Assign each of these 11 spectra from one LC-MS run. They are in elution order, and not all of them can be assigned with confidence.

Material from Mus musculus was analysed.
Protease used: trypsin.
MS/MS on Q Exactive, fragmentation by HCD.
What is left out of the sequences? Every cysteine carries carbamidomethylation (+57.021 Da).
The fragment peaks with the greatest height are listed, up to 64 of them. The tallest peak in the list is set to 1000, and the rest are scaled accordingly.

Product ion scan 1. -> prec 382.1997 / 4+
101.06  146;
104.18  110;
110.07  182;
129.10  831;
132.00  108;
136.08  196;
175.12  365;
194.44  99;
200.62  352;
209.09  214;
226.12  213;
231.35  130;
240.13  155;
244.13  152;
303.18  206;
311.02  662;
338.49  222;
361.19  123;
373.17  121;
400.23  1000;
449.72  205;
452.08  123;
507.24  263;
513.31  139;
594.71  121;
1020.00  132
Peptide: DKEYKPHDIPQR
Posterior probability: 98%
Calculated monoisotopic mass: 1524.7685 Da
From protein: Lysine-specific demethylase 5B (Kdm5b, Q80Y84)
Order taken from the database: D1-K2, E3-H7
Labelled peaks:
101.06  146 (?);
104.18  110 (?);
110.07  182 (imm(H));
129.10  831 (?);
132.00  108 (?);
136.08  196 (imm(Y));
175.12  365 (y1);
194.44  99 (?);
200.62  352 (y3^2);
209.09  214 (?);
226.12  213 (b2-H2O);
231.35  130 (?);
240.13  155 (?);
244.13  152 (b2);
303.18  206 (y2);
311.02  662 (?);
338.49  222 (b8^3);
361.19  123 (?);
373.17  121 (?);
400.23  1000 (y3);
449.72  205 (b7^2);
452.08  123 (?);
507.24  263 (b8^2);
513.31  139 (y4);
594.71  121 (?);
1020.00  132 (?)

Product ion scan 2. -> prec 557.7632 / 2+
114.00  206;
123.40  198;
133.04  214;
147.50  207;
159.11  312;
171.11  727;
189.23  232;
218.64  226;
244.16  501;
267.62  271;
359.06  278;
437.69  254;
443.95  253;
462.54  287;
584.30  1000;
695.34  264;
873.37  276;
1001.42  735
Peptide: IGACEPNEPK
Posterior probability: 99%
Calculated monoisotopic mass: 1113.5125 Da
From protein: ATP-dependent RNA helicase DHX29 (Dhx29, Q6PGC1)
Order taken from the database: C4-E5, P6-E8, P9-K10
Labelled peaks:
114.00  206 (?);
123.40  198 (?);
133.04  214 (imm(C(cam)));
147.50  207 (?);
159.11  312 (?);
171.11  727 (b2);
189.23  232 (?);
218.64  226 (?);
244.16  501 (y2);
267.62  271 (?);
359.06  278 (?);
437.69  254 (?);
443.95  253 (?);
462.54  287 (?);
584.30  1000 (y5);
695.34  264 (y6-H2O);
873.37  276 (y7);
1001.42  735 (y9)

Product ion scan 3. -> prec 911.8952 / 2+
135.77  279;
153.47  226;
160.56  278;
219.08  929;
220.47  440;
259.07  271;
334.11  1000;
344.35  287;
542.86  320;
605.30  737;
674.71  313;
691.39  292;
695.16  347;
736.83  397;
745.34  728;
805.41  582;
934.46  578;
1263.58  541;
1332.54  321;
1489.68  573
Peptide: M[+15.9949]ADPESNQETVNSSAAR
Posterior probability: 90%
Calculated monoisotopic mass: 1821.7799 Da
From protein: E3 ubiquitin-protein ligase TRIP12 (Trip12, G5E870)
Order taken from the database: M1-A2, P4-E5, S6-Q8, T10-V11, S13-R17
Labelled peaks:
135.77  279 (?);
153.47  226 (?);
160.56  278 (?);
219.08  929 (b2);
220.47  440 (?);
259.07  271 (?);
334.11  1000 (b3);
344.35  287 (?);
542.86  320 (?);
605.30  737 (y6);
674.71  313 (?);
691.39  292 (?);
695.16  347 (?);
736.83  397 (y14-NH3^2);
745.34  728 (y14^2);
805.41  582 (y8);
934.46  578 (y9);
1263.58  541 (y12);
1332.54  321 (b12);
1489.68  573 (y14)

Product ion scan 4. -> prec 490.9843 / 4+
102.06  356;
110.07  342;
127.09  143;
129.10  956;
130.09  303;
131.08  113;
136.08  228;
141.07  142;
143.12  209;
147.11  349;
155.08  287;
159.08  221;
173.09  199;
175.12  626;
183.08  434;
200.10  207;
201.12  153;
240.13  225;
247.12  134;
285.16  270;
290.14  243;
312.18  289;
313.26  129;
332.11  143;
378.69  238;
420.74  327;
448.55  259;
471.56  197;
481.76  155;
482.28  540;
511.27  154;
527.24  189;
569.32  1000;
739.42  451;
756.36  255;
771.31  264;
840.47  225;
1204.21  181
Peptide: EAEKSEDSSGTTGLSGLHR
Posterior probability: 90%
Calculated monoisotopic mass: 1959.9134 Da
From protein: Protein polybromo-1 (Pbrm1, Q8BSQ9)
Order taken from the database: E1-T11, G13-L14, G16-L17
Labelled peaks:
102.06  356 (a1);
110.07  342 (imm(H));
127.09  143 (?);
129.10  956 (?);
130.09  303 (?);
131.08  113 (int(GT-CO));
136.08  228 (?);
141.07  142 (int(GT-H2O));
143.12  209 (?);
147.11  349 (?);
155.08  287 (?);
159.08  221 (int(GT));
173.09  199 (a2);
175.12  626 (y1);
183.08  434 (b2-H2O);
200.10  207 (?);
201.12  153 (int(LS));
240.13  225 (?);
247.12  134 (?);
285.16  270 (y5^2);
290.14  243 (?);
312.18  289 (y2);
313.26  129 (?);
332.11  143 (?);
378.69  238 (?);
420.74  327 (y8^2);
448.55  259 (?);
471.56  197 (?);
481.76  155 (?);
482.28  540 (y4);
511.27  154 (?);
527.24  189 (b5-H2O);
569.32  1000 (y5);
739.42  451 (y7);
756.36  255 (?);
771.31  264 (b7-H2O);
840.47  225 (y8);
1204.21  181 (?)

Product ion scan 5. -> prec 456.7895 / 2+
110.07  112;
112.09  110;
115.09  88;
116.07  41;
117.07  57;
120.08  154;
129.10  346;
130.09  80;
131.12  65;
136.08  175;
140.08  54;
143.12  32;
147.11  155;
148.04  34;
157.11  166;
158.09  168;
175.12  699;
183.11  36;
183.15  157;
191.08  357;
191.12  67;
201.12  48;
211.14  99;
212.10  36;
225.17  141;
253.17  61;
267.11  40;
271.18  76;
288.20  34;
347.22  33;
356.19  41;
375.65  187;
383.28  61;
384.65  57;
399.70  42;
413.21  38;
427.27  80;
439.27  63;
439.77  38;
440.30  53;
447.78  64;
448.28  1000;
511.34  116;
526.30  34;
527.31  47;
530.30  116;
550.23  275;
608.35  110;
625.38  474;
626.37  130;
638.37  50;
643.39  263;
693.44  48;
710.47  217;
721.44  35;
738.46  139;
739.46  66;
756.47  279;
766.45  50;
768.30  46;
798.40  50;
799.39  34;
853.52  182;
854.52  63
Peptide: RLLGANIR
Posterior probability: 99%
Calculated monoisotopic mass: 911.5665 Da
From protein: Bifunctional glutamate/proline--tRNA ligase (Eprs1, Q8CGC7)
Order taken from the database: none
Labelled peaks:
110.07  112 (?);
112.09  110 (imm(R-NH3));
115.09  88 (?);
116.07  41 (?);
117.07  57 (?);
120.08  154 (?);
129.10  346 (?);
130.09  80 (?);
131.12  65 (?);
136.08  175 (?);
140.08  54 (?);
143.12  32 (?);
147.11  155 (?);
148.04  34 (?);
157.11  166 (y1-H2O);
158.09  168 (y1-NH3);
175.12  699 (y1);
183.11  36 (?);
183.15  157 (?);
191.08  357 (?);
191.12  67 (?);
201.12  48 (?);
211.14  99 (?);
212.10  36 (?);
225.17  141 (?);
253.17  61 (b2-NH3);
267.11  40 (?);
271.18  76 (y2-NH3);
288.20  34 (y2);
347.22  33 (?);
356.19  41 (int(LGAN));
375.65  187 (?);
383.28  61 (b3);
384.65  57 (?);
399.70  42 (?);
413.21  38 (?);
427.27  80 (?);
439.27  63 (?);
439.77  38 (?);
440.30  53 (b4);
447.78  64 (precursor-H2O^2);
448.28  1000 (precursor-NH3^2);
511.34  116 (b5);
526.30  34 (?);
527.31  47 (?);
530.30  116 (y5);
550.23  275 (?);
608.35  110 (b6-NH3);
625.38  474 (b6);
626.37  130 (?);
638.37  50 (?);
643.39  263 (y6);
693.44  48 (?);
710.47  217 (a7);
721.44  35 (b7-NH3);
738.46  139 (b7);
739.46  66 (?);
756.47  279 (y7);
766.45  50 (?);
768.30  46 (?);
798.40  50 (?);
799.39  34 (?);
853.52  182 (?);
854.52  63 (?)

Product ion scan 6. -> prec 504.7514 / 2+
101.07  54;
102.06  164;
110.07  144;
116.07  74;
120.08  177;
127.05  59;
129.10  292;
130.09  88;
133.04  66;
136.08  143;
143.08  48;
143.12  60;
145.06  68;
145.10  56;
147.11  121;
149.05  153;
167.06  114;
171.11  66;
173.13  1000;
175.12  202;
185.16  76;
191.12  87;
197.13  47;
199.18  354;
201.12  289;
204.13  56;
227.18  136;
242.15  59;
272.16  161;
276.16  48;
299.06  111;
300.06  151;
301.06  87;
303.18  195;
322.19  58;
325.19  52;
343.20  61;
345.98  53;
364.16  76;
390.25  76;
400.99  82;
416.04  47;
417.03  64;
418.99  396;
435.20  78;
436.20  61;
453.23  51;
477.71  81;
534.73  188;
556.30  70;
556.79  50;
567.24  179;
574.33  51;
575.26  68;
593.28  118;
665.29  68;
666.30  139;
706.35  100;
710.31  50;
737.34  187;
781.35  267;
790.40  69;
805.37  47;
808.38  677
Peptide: TVAAVMTCR
Posterior probability: 99%
Calculated monoisotopic mass: 1007.4892 Da
From protein: ER membrane protein complex subunit 1 (Emc1, Q8C7X2)
Order taken from the database: T1-V2, T7-C8
Labelled peaks:
101.07  54 (?);
102.06  164 (?);
110.07  144 (?);
116.07  74 (?);
120.08  177 (?);
127.05  59 (?);
129.10  292 (?);
130.09  88 (?);
133.04  66 (imm(C(cam)));
136.08  143 (?);
143.08  48 (?);
143.12  60 (?);
145.06  68 (?);
145.10  56 (?);
147.11  121 (?);
149.05  153 (?);
167.06  114 (?);
171.11  66 (?);
173.13  1000 (a2);
175.12  202 (y1);
185.16  76 (?);
191.12  87 (?);
197.13  47 (?);
199.18  354 (?);
201.12  289 (b2);
204.13  56 (?);
227.18  136 (?);
242.15  59 (int(VAA));
272.16  161 (b3);
276.16  48 (?);
299.06  111 (?);
300.06  151 (?);
301.06  87 (?);
303.18  195 (?);
322.19  58 (?);
325.19  52 (b4-H2O);
343.20  61 (b4);
345.98  53 (?);
364.16  76 (?);
390.25  76 (?);
400.99  82 (?);
416.04  47 (?);
417.03  64 (?);
418.99  396 (?);
435.20  78 (?);
436.20  61 (y3);
453.23  51 (?);
477.71  81 (?);
534.73  188 (?);
556.30  70 (?);
556.79  50 (?);
567.24  179 (y4);
574.33  51 (?);
575.26  68 (?);
593.28  118 (?);
665.29  68 (?);
666.30  139 (y5);
706.35  100 (?);
710.31  50 (?);
737.34  187 (y6);
781.35  267 (?);
790.40  69 (?);
805.37  47 (?);
808.38  677 (y7)

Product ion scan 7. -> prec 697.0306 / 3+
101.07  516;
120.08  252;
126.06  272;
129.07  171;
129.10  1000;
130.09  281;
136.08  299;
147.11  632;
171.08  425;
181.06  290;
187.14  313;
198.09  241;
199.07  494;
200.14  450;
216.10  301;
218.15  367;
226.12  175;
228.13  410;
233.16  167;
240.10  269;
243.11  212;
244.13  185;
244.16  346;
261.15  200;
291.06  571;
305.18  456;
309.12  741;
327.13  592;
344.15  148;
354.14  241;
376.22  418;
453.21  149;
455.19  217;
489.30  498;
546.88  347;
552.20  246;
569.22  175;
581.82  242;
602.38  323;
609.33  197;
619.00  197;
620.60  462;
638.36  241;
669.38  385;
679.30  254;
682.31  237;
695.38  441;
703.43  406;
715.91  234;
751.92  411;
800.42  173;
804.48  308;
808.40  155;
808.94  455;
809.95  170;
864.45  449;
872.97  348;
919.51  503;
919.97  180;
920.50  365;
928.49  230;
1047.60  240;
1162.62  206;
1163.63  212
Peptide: ESQQNLNIDKDTTLLASAK
Posterior probability: 99%
Calculated monoisotopic mass: 2088.0699 Da
From protein: Hyaluronan mediated motility receptor (Hmmr, Q00547)
Order taken from the database: E1-Q3
Labelled peaks:
101.07  516 (imm(Q));
120.08  252 (?);
126.06  272 (?);
129.07  171 (?);
129.10  1000 (y1-H2O);
130.09  281 (y1-NH3);
136.08  299 (?);
147.11  632 (y1);
171.08  425 (?);
181.06  290 (?);
187.14  313 (?);
198.09  241 (int(SQ-H2O));
199.07  494 (b2-H2O);
200.14  450 (y2-H2O);
216.10  301 (int(SQ));
218.15  367 (y2);
226.12  175 (?);
228.13  410 (int(NL));
233.16  167 (?);
240.10  269 (?);
243.11  212 (int(QN));
244.13  185 (int(DK));
244.16  346 (?);
261.15  200 (?);
291.06  571 (?);
305.18  456 (y3);
309.12  741 (?);
327.13  592 (b3-H2O);
344.15  148 (int(SQQ));
354.14  241 (?);
376.22  418 (y4);
453.21  149 (?);
455.19  217 (b4-H2O);
489.30  498 (y5);
546.88  347 (?);
552.20  246 (?);
569.22  175 (b5-H2O);
581.82  242 (y11^2);
602.38  323 (y6);
609.33  197 (?);
619.00  197 (?);
620.60  462 (?);
638.36  241 (y12^2);
669.38  385 (?);
679.30  254 (?);
682.31  237 (b6-H2O);
695.38  441 (y13^2);
703.43  406 (y7);
715.91  234 (?);
751.92  411 (y14^2);
800.42  173 (y15-NH3^2);
804.48  308 (y8);
808.40  155 (?);
808.94  455 (y15^2);
809.95  170 (?);
864.45  449 (y16-NH3^2);
872.97  348 (y16^2);
919.51  503 (y9);
919.97  180 (?);
920.50  365 (?);
928.49  230 (y17-NH3^2);
1047.60  240 (y10);
1162.62  206 (y11);
1163.63  212 (y11 M+1)

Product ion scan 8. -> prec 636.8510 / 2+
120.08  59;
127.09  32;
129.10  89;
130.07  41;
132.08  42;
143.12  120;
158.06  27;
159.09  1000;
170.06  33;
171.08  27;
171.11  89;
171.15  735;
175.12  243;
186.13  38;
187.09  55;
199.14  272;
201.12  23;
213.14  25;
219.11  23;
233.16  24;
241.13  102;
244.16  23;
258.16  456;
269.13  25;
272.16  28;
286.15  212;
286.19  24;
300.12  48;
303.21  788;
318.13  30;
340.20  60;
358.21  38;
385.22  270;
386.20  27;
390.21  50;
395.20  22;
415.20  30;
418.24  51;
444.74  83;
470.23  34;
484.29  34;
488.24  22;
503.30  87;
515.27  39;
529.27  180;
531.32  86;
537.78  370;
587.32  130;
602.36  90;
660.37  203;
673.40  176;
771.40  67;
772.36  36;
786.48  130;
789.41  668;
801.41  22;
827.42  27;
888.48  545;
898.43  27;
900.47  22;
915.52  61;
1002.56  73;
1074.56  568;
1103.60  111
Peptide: VVWVEEIDKR
Posterior probability: 50%
Not ruled out: VVWVEELDKR (50%)
Mass alone cannot separate the I and L versions.
Labelled peaks (first sequence):
120.08  59 (?);
127.09  32 (?);
129.10  89 (?);
130.07  41 (?);
132.08  42 (?);
143.12  120 (?);
158.06  27 (?);
159.09  1000 (imm(W));
170.06  33 (?);
171.08  27 (?);
171.11  89 (?);
171.15  735 (a2);
175.12  243 (y1);
186.13  38 (?);
187.09  55 (?);
199.14  272 (b2);
201.12  23 (?);
213.14  25 (?);
219.11  23 (?);
233.16  24 (?);
241.13  102 (?);
244.16  23 (?);
258.16  456 (int(VW-CO));
269.13  25 (?);
272.16  28 (?);
286.15  212 (int(VW));
286.19  24 (y2-NH3);
300.12  48 (?);
303.21  788 (y2);
318.13  30 (?);
340.20  60 (?);
358.21  38 (?);
385.22  270 (b3);
386.20  27 (y6-H2O^2);
390.21  50 (?);
395.20  22 (?);
415.20  30 (int(WVE));
418.24  51 (y3);
444.74  83 (y7^2);
470.23  34 (?);
484.29  34 (b4);
488.24  22 (?);
503.30  87 (?);
515.27  39 (?);
529.27  180 (y8-NH3^2);
531.32  86 (y4);
537.78  370 (y8^2);
587.32  130 (y9^2);
602.36  90 (?);
660.37  203 (y5);
673.40  176 (?);
771.40  67 (y6-H2O);
772.36  36 (?);
786.48  130 (?);
789.41  668 (y6);
801.41  22 (?);
827.42  27 (?);
888.48  545 (y7);
898.43  27 (?);
900.47  22 (?);
915.52  61 (?);
1002.56  73 (?);
1074.56  568 (y8);
1103.60  111 (?)

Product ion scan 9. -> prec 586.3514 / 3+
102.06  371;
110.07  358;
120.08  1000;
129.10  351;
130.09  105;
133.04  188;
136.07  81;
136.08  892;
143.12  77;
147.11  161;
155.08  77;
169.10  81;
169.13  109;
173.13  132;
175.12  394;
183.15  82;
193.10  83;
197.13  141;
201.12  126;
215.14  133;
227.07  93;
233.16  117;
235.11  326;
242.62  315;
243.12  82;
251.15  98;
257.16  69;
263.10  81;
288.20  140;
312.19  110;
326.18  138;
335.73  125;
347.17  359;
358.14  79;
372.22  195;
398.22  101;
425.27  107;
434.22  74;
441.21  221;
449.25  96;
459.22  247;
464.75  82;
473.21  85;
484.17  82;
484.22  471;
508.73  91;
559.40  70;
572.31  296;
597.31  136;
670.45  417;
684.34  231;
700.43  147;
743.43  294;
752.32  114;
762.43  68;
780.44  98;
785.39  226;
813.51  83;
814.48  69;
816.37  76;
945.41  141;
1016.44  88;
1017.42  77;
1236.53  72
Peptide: KIVFVPGCSVPLTIVK
Posterior probability: 60%
Labelled peaks:
102.06  371 (?);
110.07  358 (?);
120.08  1000 (imm(F));
129.10  351 (y1-H2O);
130.09  105 (y1-NH3);
133.04  188 (imm(C(cam)));
136.07  81 (?);
136.08  892 (?);
143.12  77 (?);
147.11  161 (y1);
155.08  77 (?);
169.10  81 (?);
169.13  109 (?);
173.13  132 (?);
175.12  394 (?);
183.15  82 (?);
193.10  83 (?);
197.13  141 (?);
201.12  126 (?);
215.14  133 (?);
227.07  93 (?);
233.16  117 (?);
235.11  326 (?);
242.62  315 (?);
243.12  82 (?);
251.15  98 (?);
257.16  69 (?);
263.10  81 (?);
288.20  140 (?);
312.19  110 (?);
326.18  138 (?);
335.73  125 (y6^2);
347.17  359 (?);
358.14  79 (?);
372.22  195 (?);
398.22  101 (?);
425.27  107 (?);
434.22  74 (?);
441.21  221 (?);
449.25  96 (?);
459.22  247 (?);
464.75  82 (?);
473.21  85 (?);
484.17  82 (?);
484.22  471 (?);
508.73  91 (?);
559.40  70 (?);
572.31  296 (?);
597.31  136 (?);
670.45  417 (y6);
684.34  231 (?);
700.43  147 (?);
743.43  294 (?);
752.32  114 (?);
762.43  68 (?);
780.44  98 (?);
785.39  226 (?);
813.51  83 (?);
814.48  69 (?);
816.37  76 (?);
945.41  141 (?);
1016.44  88 (?);
1017.42  77 (?);
1236.53  72 (?)
Probable co-eluting peptide: IHFPLATYAPVISAEK, charge 3, m/z 586.33; its peaks: 251.15: b2 | 398.22: b3 | 434.22: y4 | 743.43: y7 | 780.44: b7

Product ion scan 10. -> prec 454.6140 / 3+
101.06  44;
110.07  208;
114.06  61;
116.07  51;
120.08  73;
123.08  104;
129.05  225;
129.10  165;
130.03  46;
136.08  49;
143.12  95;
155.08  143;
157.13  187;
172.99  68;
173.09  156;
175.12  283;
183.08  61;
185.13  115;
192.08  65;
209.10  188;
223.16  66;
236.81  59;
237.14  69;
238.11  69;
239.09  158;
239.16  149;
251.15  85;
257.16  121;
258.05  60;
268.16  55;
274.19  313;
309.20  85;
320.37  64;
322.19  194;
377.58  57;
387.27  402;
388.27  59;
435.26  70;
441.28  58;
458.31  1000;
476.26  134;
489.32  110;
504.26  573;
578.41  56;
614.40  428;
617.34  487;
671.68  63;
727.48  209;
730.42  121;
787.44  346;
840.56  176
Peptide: EAIAHLLGVALVR
Posterior probability: 99%
Calculated monoisotopic mass: 1360.8191 Da
From protein: Condensin complex subunit 1 (Ncapd2, Q8K2Z4)
Order taken from the database: E1-A4, G8-V9
Labelled peaks:
101.06  44 (?);
110.07  208 (imm(H));
114.06  61 (?);
116.07  51 (?);
120.08  73 (?);
123.08  104 (?);
129.05  225 (?);
129.10  165 (?);
130.03  46 (?);
136.08  49 (?);
143.12  95 (?);
155.08  143 (?);
157.13  187 (int(AI-CO));
172.99  68 (?);
173.09  156 (a2);
175.12  283 (y1);
183.08  61 (b2-H2O);
185.13  115 (int(AI));
192.08  65 (?);
209.10  188 (int(AH));
223.16  66 (int(HL-CO));
236.81  59 (?);
237.14  69 (?);
238.11  69 (?);
239.09  158 (?);
239.16  149 (?);
251.15  85 (int(HL));
257.16  121 (y2-NH3);
258.05  60 (?);
268.16  55 (?);
274.19  313 (y2);
309.20  85 (?);
320.37  64 (?);
322.19  194 (int(IAH));
377.58  57 (?);
387.27  402 (y3);
388.27  59 (?);
435.26  70 (?);
441.28  58 (y4-NH3);
458.31  1000 (y4);
476.26  134 (?);
489.32  110 (y9^2);
504.26  573 (b5-H2O);
578.41  56 (?);
614.40  428 (y6);
617.34  487 (b6-H2O);
671.68  63 (?);
727.48  209 (y7);
730.42  121 (b7-H2O);
787.44  346 (b8-H2O);
840.56  176 (y8)

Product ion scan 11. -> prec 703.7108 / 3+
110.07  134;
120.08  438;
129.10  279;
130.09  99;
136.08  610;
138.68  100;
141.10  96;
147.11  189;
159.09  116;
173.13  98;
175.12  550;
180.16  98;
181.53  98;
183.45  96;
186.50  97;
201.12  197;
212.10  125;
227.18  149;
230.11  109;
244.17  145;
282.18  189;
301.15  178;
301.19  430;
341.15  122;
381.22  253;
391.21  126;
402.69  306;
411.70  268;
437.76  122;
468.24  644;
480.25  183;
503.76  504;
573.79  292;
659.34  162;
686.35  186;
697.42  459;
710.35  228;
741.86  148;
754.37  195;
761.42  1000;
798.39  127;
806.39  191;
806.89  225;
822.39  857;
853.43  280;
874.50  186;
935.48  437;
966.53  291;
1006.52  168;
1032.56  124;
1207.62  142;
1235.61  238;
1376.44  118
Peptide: RYAICSALAASALPALVM[+15.9949]SK
Posterior probability: 90%
Calculated monoisotopic mass: 2108.1122 Da
From protein: Large ribosomal subunit protein uL4 (Rpl4, Q9D8E6)
Order taken from the database: R1-A3, I4-A7, S11-A12, P14-L16, V17-S19
Labelled peaks:
110.07  134 (?);
120.08  438 (?);
129.10  279 (y1-H2O);
130.09  99 (y1-NH3);
136.08  610 (imm(Y));
138.68  100 (?);
141.10  96 (?);
147.11  189 (y1);
159.09  116 (?);
173.13  98 (?);
175.12  550 (?);
180.16  98 (?);
181.53  98 (?);
183.45  96 (?);
186.50  97 (?);
201.12  197 (?);
212.10  125 (int(AAS-H2O));
227.18  149 (?);
230.11  109 (int(AAS));
244.17  145 (?);
282.18  189 (int(ALP));
301.15  178 (int(AASA));
301.19  430 (?);
341.15  122 (?);
381.22  253 (y7^2);
391.21  126 (b3);
402.69  306 (b7-H2O^2);
411.70  268 (b7^2);
437.76  122 (y8^2);
468.24  644 (b8^2);
480.25  183 (y4);
503.76  504 (b9^2);
573.79  292 (b11-H2O^2);
659.34  162 (?);
686.35  186 (?);
697.42  459 (y7-CH4SO);
710.35  228 (?);
741.86  148 (?);
754.37  195 (?);
761.42  1000 (y7);
798.39  127 (?);
806.39  191 (?);
806.89  225 (?);
822.39  857 (b7);
853.43  280 (?);
874.50  186 (y8);
935.48  437 (b8);
966.53  291 (?);
1006.52  168 (b9);
1032.56  124 (y10);
1207.62  142 (a12);
1235.61  238 (b12);
1376.44  118 (?)